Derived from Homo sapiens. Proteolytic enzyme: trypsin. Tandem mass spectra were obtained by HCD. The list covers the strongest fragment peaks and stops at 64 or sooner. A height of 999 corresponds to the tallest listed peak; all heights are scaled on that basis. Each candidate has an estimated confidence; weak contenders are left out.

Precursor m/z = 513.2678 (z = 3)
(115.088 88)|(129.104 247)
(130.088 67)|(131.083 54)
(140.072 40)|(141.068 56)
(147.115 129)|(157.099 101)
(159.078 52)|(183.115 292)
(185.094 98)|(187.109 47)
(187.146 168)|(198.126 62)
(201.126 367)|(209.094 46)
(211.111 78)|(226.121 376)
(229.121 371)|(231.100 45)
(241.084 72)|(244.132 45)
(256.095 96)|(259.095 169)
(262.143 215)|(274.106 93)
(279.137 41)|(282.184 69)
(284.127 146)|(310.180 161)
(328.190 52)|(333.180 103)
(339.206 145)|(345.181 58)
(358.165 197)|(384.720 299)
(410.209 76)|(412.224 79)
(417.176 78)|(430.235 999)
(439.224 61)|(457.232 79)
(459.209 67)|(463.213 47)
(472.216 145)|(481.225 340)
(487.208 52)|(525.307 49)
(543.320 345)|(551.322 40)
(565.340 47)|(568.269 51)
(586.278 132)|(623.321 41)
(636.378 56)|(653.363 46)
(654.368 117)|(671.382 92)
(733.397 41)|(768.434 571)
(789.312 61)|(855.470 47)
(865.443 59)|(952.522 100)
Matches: {"Q(+0.98)VVEEPSPQLPADK": "firm"}
Mods: deamidation on Q1
Molecular formula: C67H108N16O25
Monoisotopic mass: 1536.7672 Da
Precursor mass error: +9.4 ppm
Intensity explained: 73%
Bond coverage: 12 of 13
Protein's organism: Homo sapiens
Observed mass: 1536.782 Da
Order not fixed by the main ion series: Q1-V2
Annotation: 129.10 y1-H2O, 130.09 y1-NH3, 147.12 y1, 157.10 internal-PS-CO, 185.09 internal-PS, 198.13 internal-PQ-CO, 201.13 a2, 211.11 b2-H2O, 226.12 internal-PQ, 229.12 b2, 231.10 internal-EE-CO, 241.08 internal-EE-H2O, 244.13 y2-H2O, 259.10 internal-EE, 262.14 y2, 282.18 internal-LPA, 284.13 internal-PAD, 310.18 b3-H2O, 328.19 b3, 333.18 y3, 339.21 internal-PQL, 358.17 internal-VEE, 384.72 y7^2, 410.21 internal-PSPQ, 412.22 y4-H2O, 430.24 y4, 439.22 b4-H2O, 457.23 b4, 525.31 y5-H2O, 543.32 y5, 568.27 b5-H2O, 586.28 b5, 653.36 y6-H2O, 671.38 y6, 768.43 y7, 855.47 y8, 952.52 y9